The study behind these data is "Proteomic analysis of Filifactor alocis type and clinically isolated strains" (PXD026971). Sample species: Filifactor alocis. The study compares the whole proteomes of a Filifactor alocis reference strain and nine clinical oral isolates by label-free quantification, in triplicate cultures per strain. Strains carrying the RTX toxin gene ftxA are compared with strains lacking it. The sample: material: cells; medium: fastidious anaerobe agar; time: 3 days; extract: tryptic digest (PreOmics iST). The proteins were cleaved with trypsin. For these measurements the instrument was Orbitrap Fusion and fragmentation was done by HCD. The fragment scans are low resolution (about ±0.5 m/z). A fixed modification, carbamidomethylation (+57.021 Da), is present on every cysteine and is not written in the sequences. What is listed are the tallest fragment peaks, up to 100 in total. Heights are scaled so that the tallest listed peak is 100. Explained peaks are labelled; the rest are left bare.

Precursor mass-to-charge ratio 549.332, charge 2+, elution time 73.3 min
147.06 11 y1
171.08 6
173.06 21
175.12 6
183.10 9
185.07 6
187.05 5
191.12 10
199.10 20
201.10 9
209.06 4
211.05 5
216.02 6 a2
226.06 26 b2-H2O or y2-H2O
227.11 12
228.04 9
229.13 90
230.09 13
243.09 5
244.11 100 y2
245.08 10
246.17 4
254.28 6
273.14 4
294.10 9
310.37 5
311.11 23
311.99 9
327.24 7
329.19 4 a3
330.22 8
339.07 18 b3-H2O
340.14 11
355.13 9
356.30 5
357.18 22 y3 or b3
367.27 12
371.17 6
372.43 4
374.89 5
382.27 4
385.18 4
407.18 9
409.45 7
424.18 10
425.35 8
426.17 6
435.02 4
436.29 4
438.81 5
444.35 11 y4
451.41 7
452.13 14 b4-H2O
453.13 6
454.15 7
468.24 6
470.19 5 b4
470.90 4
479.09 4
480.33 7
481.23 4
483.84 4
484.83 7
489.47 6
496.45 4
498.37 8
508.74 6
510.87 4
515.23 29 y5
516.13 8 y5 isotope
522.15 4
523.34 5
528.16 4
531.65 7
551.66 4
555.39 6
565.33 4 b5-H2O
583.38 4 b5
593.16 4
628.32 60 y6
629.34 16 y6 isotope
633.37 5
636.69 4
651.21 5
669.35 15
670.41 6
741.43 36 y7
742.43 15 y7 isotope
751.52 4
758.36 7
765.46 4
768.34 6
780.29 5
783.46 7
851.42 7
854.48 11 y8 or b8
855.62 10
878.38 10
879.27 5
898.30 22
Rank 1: ENIILASIPK
Probability correct: 95%
Elemental formula: C50H88N12O15 | Calculated monoisotopic mass: 1096.6492 Da | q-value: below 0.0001 | From protein: Uncharacterized protein (HMPREF0389_00909, D6GQD4) | Location: 176-185 | Neutral mass: 1096.649 Da